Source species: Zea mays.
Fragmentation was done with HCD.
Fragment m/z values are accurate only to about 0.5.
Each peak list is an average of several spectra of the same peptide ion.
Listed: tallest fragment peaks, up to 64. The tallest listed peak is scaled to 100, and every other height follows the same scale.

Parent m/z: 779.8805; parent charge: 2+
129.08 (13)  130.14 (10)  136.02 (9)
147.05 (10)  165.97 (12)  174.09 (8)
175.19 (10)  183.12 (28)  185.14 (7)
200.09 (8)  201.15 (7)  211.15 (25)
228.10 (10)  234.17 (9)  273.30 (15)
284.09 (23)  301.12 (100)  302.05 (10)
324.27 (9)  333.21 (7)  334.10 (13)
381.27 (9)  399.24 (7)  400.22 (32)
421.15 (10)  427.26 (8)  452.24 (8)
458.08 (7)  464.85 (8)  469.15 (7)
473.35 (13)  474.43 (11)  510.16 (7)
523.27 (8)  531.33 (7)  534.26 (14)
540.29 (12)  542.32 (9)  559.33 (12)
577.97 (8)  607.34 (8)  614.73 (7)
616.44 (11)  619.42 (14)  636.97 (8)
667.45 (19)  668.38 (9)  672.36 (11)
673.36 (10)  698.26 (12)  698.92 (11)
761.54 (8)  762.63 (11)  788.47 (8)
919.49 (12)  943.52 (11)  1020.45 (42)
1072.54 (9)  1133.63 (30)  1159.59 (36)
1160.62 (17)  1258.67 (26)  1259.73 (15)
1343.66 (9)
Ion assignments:
y1: 147.05
y2: 234.17
y3: 381.27
y4: 452.24
y5: 523.27
y7: 667.45
y7(2+): 334.10
y9: 943.52
y10: 1072.54
y11: 1159.59
y12: 1258.67
b2: 301.12
b3: 400.22
y1-18: 129.08
b4-18: 469.15
a2: 273.30
y7 iso1: 668.38
y11 iso1: 1160.62
y12 iso1: 1259.73
Best hit: YHVSEYLGSAAFSK
Reliability: 99%
Chemical formula: C72H103N17O22
Calculated mass: 1557.7464 Da
Explained intensity: 41%
Backbone bonds with an ion: 10 of 13
Stretches of unproven order: Y1-H2, Y6-L7, G8-S9